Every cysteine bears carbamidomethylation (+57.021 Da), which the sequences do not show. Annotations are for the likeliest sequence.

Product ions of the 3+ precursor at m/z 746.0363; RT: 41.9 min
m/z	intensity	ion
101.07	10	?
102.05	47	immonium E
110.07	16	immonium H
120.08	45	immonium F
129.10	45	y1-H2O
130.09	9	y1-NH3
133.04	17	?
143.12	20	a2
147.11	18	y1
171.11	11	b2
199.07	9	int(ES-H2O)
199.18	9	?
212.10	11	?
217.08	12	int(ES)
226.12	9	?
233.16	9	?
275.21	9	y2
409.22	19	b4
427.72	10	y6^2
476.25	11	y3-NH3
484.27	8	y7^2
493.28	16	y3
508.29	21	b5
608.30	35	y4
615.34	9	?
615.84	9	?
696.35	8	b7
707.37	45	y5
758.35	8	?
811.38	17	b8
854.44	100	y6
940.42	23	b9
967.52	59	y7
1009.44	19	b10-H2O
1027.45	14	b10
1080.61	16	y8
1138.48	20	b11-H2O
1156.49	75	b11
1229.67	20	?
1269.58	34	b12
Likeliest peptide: AVTHVGMDESEIIFVDW[+31.9898]KK (75%); or something unlisted (25%)
Measured neutral mass: 2235.087 Da

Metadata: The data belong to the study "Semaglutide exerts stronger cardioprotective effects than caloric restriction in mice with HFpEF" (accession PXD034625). The sample was taken from Mus musculus. Conditions of this sample: material: blood plasma. Digestion protease: trypsin. The data were collected using HCD fragmentation.